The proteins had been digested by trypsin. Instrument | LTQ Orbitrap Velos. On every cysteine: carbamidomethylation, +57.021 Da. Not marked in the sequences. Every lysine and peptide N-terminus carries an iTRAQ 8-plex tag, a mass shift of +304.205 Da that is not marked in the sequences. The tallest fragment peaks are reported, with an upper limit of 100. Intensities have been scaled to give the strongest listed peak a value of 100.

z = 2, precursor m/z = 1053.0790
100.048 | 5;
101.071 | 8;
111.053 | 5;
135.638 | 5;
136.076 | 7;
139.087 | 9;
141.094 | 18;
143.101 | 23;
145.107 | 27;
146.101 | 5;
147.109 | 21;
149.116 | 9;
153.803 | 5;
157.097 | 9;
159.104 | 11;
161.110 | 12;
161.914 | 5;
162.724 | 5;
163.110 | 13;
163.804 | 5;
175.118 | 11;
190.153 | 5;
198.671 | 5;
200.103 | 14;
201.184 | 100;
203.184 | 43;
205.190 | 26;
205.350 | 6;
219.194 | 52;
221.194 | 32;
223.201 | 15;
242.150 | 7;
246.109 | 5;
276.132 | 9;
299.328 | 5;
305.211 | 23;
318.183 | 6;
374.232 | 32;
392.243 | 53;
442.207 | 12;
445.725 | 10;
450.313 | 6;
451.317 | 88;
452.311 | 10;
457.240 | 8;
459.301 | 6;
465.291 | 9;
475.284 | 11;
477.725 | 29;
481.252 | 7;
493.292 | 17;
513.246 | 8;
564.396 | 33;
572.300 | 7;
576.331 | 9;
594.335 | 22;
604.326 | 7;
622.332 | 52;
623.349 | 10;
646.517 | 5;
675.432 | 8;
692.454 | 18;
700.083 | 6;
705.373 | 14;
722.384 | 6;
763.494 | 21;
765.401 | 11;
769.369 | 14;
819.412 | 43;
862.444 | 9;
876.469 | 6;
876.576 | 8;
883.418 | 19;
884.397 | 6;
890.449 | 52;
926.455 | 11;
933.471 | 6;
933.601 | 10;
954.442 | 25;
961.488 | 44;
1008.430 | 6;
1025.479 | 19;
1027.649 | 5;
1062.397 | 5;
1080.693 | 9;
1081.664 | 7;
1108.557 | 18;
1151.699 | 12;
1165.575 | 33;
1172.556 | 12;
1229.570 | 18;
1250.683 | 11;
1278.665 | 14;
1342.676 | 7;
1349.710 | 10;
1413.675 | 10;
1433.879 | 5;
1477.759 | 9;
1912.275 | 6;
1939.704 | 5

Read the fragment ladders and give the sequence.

The neutral mass is 2104.143 Da for the 2+ precursor at m/z 1053.0790.

Reading the y ions from the C-terminus, with water plus a proton (19.018) as the start:
y1 451.317: +432.299 = K(+304.21)
y2 564.396: +113.079 = L/I
y3 692.454: +128.058 = Q
y4 763.494: +71.040 = A
y5 876.576: +113.082 = L/I
y6 933.601: +57.025 = G
y8 1151.699: +218.098 = a gap that may be A + F (this step gives no order)
End of the y ladder to MH+: 953.45 = a stretch that the mass alone does not identify

b ladder (N-terminus first), start = proton (1.007):
b1 392.243: +391.236 = S with the terminal +304.21
b2 493.292: +101.049 = T
b3 622.332: +129.040 = E
b4 769.369: +147.037 = M(+15.99)
b5 883.418: +114.049 = N
b6 954.442: +71.024 = A
b7 1025.479: +71.037 = A
b8 1172.556: +147.077 = F
b9 1229.570: +57.014 = G
b11 1413.675: +184.105 = a gap that may be A + L/I (this step gives no order)
Interval from the last b ion to the full peptide (MH+ less H2O): 673.47 = a stretch that the mass alone does not identify

The peptide STEM(ox)NAAFGLAQLK is the match, with a theoretical mass of 2104.145 Da. The masses do not tell L from I, so that choice is not read from the ladders.

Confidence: 0.99
Identified fragments:
- y(1), 451.32
- y(2), 564.40
- y(3), 692.45
- y(4), 763.49
- y(5), 876.58
- y(6), 933.60
- y(7), 1080.69
- y(8), 1151.70
- b(1), 392.24
- b(2), 493.29
- b(3), 622.33
- b(4), 769.37
- b(5), 883.42
- b(6), 954.44
- b(7), 1025.48
- b(8), 1172.56
- b(9), 1229.57
- b(10), 1342.68
- b(11), 1413.68
- y(3)-NH3, 675.43
- b(2)-H2O, 475.28
- b(3)-H2O, 604.33
- b(4)-CH4SO, 705.37
- b(5)-CH4SO, 819.41
- b(6)-CH4SO, 890.45
- b(7)-CH4SO, 961.49
- b(8)-CH4SO, 1108.56
- b(9)-CH4SO, 1165.58
- b(10)-CH4SO, 1278.67
- b(12)-CH4SO, 1477.76
- a(2), 465.29
- a(3), 594.34
- a(6), 926.46
- int. GLA, 242.15
- int. AFG, 276.13
- immonium Q, 101.07
- cleaved tag, 305.21